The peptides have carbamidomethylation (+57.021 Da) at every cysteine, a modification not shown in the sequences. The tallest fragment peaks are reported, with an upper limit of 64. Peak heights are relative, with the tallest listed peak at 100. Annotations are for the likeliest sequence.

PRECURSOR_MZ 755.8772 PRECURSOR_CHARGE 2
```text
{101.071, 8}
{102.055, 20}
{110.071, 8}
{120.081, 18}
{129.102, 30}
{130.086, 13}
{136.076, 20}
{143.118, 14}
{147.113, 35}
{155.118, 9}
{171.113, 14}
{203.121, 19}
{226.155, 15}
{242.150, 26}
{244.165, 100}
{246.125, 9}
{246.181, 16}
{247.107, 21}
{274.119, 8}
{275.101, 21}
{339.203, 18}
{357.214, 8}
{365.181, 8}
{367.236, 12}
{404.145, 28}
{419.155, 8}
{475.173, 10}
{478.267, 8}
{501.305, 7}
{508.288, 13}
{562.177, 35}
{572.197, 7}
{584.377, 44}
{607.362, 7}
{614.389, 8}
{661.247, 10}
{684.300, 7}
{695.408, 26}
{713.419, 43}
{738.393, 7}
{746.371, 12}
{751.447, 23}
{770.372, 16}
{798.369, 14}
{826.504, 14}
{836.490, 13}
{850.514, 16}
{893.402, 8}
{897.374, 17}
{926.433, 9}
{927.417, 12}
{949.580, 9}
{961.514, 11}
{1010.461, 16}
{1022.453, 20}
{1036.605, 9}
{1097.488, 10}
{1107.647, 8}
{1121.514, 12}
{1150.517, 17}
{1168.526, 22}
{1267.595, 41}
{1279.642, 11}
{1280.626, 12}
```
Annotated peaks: {"y2": 244.17, "b12": 1267.60, "y1": 147.11, "b5": 562.18, "y1-H2O": 129.10, "y7": 751.45, "b11": 1168.53, "Y immonium": 136.08, "b11-H2O": 1150.52, "b8": 897.37, "y8": 850.51, "b9": 1010.46, "y2-H2O": 226.16, "y1-NH3": 130.09, "b6": 661.25, "b10": 1097.49, "y9": 949.58, "y6": 614.39, "H immonium": 110.07, "Q immonium": 101.07, "y5": 501.31}
Putative IDs:
* (pyro)-QGDYDVVHLSAVPK (prob. 99%)
Modifications: cyclisation to pyroglutamate on the N-terminus
Chemical formula: C68H103N17O22
Monoisotopic mass: 1509.7464 Da
Share of listed intensity explained: 42%
Backbone bonds with an ion: 9 of 13
Another precursor seems to contribute: GIAFVEM(ox)EDAAAAAK [z=2] - b2 171.11, b3 242.15, y8 746.37, b8 893.40, y11 1121.51

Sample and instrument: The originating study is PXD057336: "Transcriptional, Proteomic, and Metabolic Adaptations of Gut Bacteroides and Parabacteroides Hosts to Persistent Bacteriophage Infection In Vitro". For digestion, trypsin was used. MS/MS on Orbitrap Exploris 480, fragmentation by HCD.